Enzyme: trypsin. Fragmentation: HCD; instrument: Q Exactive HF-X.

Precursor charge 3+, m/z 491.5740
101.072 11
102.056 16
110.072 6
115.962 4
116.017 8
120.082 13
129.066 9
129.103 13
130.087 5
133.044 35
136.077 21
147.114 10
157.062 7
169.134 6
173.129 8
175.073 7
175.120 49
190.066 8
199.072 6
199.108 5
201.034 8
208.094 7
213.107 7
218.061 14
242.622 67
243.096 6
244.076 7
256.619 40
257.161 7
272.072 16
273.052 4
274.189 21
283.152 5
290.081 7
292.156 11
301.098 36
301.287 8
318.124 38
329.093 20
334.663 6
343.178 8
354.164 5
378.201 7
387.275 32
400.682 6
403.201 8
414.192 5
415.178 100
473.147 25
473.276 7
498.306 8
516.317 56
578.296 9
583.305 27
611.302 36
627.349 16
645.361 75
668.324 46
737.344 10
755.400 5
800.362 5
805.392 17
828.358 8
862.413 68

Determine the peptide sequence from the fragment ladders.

The precursor ion at m/z 491.5740 carries charge 3+, so its neutral mass is 1471.700 Da.

We read the y series from the C-terminus, starting from water plus a proton (19.018):
y1 175.120: +156.102 = R
y2 274.189: +99.069 = V
y3 387.275: +113.086 = L/I
y4 516.317: +129.042 = E
y5 645.361: +129.044 = E
y6 805.392: +160.031 = C(+57.02)
y7 862.413: +57.021 = G
Remaining mass between the last y ion and MH+: 610.29 = a gap, not read here

b ladder (N-terminus first), start = proton (1.007):
b2 318.124: +317.117 = a gap, perhaps M + W
b3 415.178: +97.054 = P
b5 611.302: +196.124 = a gap, perhaps P + V
b6 668.324: +57.022 = G
b7 828.358: +160.034 = C(+57.02)

From these steps alone: (317.117 Da)P(196.124 Da)GC[+57.0215]EELVR. L stands for leucine or isoleucine, which have the same mass.

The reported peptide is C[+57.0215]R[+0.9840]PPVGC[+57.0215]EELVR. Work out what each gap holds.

- C[+57.0215]R[+0.9840]: calculated 317.116, observed 317.117
- PV: calculated 196.121, observed 196.124
The peptide's calculated mass is 1471.691 Da.

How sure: 90%
Peaks accounted for: 415.178: b3, 645.361: y5, 862.413: y7, 516.317: y4, 175.120: y1, 668.324: b6, 256.619: b4²⁺, 318.124: b2, 301.098: b2-NH3, 611.302: b5, 133.044: a1, 387.275: y3, 583.305: a5, 274.189: y2, 805.392: y6, 102.056: immonium E, 272.072: internal C[+57.0215]E-H2O, 627.349: y5-H2O, 218.061: internal GC[+57.0215], 578.296: y10²⁺, 498.306: y4-H2O, 190.066: internal GC[+57.0215]-CO, 828.358: b7, 403.201: y6²⁺, 257.161: y2-NH3, 290.081: internal C[+57.0215]E, 208.094: b3²⁺, 334.663: b6²⁺, 800.362: a7